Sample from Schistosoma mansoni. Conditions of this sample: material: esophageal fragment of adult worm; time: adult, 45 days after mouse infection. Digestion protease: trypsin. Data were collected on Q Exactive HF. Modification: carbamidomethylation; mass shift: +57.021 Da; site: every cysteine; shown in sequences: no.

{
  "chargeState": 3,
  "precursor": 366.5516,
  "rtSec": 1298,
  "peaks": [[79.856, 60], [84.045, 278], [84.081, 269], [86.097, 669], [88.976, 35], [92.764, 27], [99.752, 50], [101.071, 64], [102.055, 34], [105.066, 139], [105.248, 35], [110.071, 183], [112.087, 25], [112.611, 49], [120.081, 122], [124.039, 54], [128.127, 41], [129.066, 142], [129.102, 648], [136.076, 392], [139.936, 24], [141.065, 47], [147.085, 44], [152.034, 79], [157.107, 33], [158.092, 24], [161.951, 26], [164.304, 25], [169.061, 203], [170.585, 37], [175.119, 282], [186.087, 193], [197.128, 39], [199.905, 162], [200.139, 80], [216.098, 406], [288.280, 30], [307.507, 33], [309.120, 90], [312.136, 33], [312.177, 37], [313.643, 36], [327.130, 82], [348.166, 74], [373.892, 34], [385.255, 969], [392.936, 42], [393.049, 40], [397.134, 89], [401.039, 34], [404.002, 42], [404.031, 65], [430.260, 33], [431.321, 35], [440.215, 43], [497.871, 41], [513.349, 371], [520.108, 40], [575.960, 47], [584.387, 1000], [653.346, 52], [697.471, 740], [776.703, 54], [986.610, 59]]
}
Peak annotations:
m/z 175.119: y1 +R
m/z 385.255: y3 +PI
m/z 513.349: y4 +K
m/z 584.387: y5 +A
m/z 697.471: y6 +I
m/z 186.087: b2 +GQ
m/z 157.107: y1-H2O
m/z 169.061: b2-NH3
m/z 158.092: a2
m/z 200.139: internal-AK
m/z 216.098: internal-QS
m/z 84.045: Imm-Q-NH3
m/z 84.081: Imm-K-NH3
m/z 86.097: Imm-L/I
m/z 101.071: Imm-Q
m/z 112.087: Imm-R-NH3
Match: GQSQIAKPIR [confident, 99%]
Mods: none; Calculated monoisotopic mass: 1096.6353 Da; Precursor mass error: -2.1 ppm; Cleavages seen: 6 of 9; Species: Schistosoma mansoni; Observed mass: 1096.633 Da; Residues whose order the peaks leave open: G1-Q2, S3-Q4, P8-I9